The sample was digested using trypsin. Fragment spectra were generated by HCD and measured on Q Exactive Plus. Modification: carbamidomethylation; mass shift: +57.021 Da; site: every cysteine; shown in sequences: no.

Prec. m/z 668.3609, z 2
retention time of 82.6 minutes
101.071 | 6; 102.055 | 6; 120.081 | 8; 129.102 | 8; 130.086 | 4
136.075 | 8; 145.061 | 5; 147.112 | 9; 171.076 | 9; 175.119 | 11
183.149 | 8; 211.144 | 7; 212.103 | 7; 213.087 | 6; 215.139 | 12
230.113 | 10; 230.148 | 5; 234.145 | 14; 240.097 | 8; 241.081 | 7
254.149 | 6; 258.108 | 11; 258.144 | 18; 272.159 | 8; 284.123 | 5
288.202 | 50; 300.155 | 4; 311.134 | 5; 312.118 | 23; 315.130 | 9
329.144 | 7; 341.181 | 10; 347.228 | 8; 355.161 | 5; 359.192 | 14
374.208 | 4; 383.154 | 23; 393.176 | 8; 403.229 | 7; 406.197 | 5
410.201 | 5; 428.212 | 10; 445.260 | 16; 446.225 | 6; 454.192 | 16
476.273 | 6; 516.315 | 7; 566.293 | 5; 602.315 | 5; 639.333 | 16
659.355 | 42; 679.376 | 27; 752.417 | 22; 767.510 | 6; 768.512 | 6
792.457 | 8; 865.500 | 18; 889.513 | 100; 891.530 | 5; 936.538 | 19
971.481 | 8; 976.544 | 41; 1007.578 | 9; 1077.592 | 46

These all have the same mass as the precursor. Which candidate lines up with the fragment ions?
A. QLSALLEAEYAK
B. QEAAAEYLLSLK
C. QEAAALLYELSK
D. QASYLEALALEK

C, that is, QEAAALLYELSK. Per candidate, the matched b and y ions number 1 for A, 7 for B, 11 for C and 1 for D.

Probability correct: 99%
Fragment matches: [(147.11, "y1"), (234.15, "y2"), (347.23, "y3"), (476.27, "y4"), (639.33, "y5"), (752.42, "y6"), (865.50, "y7"), (936.54, "y8"), (1007.58, "y9"), (258.11, "b2"), (329.14, "b3"), (129.10, "y1-H2O"), (130.09, "y1-NH3"), (240.10, "b2-H2O"), (241.08, "b2-NH3"), (311.13, "b3-H2O"), (312.12, "b3-NH3"), (383.15, "b4-NH3"), (454.19, "b5-NH3"), (566.29, "b6-H2O"), (679.38, "b7-H2O"), (971.48, "b9-H2O"), (101.07, "a1"), (230.11, "a2"), (659.36, "prec-H2O^2+"), (406.20, "int LYE"), (102.06, "imm(E)"), (136.08, "imm(Y)")]